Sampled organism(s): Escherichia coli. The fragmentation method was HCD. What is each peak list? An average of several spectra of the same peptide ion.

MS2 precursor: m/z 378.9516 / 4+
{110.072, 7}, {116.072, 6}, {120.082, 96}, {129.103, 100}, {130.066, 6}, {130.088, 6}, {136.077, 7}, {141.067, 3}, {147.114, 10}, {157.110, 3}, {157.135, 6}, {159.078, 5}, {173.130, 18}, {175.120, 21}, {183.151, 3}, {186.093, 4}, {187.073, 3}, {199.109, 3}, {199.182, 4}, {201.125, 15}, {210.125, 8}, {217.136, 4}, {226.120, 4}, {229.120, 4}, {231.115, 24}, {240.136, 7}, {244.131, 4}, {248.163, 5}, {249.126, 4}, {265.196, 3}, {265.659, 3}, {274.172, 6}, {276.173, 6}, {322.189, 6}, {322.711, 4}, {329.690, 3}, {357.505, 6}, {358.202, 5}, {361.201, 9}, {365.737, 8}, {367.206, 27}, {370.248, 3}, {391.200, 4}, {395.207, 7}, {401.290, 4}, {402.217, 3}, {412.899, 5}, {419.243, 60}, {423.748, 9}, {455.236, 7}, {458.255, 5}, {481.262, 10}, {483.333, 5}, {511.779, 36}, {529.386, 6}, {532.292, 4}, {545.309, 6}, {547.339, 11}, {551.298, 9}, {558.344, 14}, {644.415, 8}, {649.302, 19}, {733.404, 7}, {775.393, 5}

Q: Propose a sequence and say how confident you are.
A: EFFKDLGEKPFR
Estimated confidence: almost certain

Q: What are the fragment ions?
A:
| m/z | ion |
|---|---|
| 175.120 | y1+ |
| 322.189 | y2+ |
| 419.243 | y3+ |
| 210.125 | y3++ |
| 547.339 | y4+ |
| 274.172 | y4++ |
| 733.404 | y6+ |
| 367.206 | y6++ |
| 423.748 | y7++ |
| 481.262 | y8++ |
| 545.309 | y9++ |
| 412.899 | y10+++ |
| 157.110 | y1-H2O+ |
| 402.217 | y3-NH3+ |
| 265.659 | y4-NH3++ |
| 329.690 | y5-H2O++ |
| 358.202 | y6-H2O++ |
| 649.302 | b5-H2O+ |
| 249.126 | a2+ |
| 159.078 | GE-CO internal |
| 187.073 | GE internal |
| 201.125 | DL-CO internal |
| 229.120 | DL internal |
| 244.131 | KD internal |
| 276.173 | FK internal |
| 391.200 | FKD internal |
| 120.082 | imm. F |